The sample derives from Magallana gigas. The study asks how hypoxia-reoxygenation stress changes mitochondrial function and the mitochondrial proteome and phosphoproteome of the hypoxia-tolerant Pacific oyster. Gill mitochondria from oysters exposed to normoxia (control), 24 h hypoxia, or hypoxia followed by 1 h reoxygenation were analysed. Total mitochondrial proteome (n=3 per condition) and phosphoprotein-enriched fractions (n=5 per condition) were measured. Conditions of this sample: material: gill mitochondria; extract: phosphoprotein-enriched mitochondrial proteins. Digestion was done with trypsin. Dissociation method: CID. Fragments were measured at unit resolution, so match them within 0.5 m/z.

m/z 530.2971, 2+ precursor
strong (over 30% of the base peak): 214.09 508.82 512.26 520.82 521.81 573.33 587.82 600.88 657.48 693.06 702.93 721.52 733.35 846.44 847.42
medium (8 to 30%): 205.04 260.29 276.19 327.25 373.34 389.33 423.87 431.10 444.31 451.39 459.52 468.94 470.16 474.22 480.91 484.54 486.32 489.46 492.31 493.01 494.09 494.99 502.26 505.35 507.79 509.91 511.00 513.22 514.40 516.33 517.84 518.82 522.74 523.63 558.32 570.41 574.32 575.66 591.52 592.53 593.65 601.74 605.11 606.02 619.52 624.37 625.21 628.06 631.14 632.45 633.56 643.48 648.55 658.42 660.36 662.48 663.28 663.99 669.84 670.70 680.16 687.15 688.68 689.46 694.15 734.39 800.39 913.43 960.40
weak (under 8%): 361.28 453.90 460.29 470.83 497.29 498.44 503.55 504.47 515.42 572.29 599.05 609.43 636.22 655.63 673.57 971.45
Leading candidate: VNIC[Carbamidomethyl]EALLK
Conf.: secure, 99%
Competing matches: nothing close
PTMs: carbamidomethylation on C4
Calculated monoisotopic mass: 1058.5794 Da
Bond coverage: 8 of 8
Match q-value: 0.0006
Residues whose order the peaks leave open: none
Peak annotations: 214.09 = b2+, 260.29 = y2+, 327.25 = b3+, 373.34 = y3+, 423.87 = y7++, 444.31 = y4+, 480.91 = y8++, 520.82 = parent-H2O++, 573.33 = y5+, 574.32 = y5+ iso1, 599.05 = b5-NH3+, 687.15 = b6+, 733.35 = y6+, 734.39 = y6+ iso1, 800.39 = b7+, 846.44 = y7+, 847.42 = y7+ iso1, 913.43 = b8+, 960.40 = y8+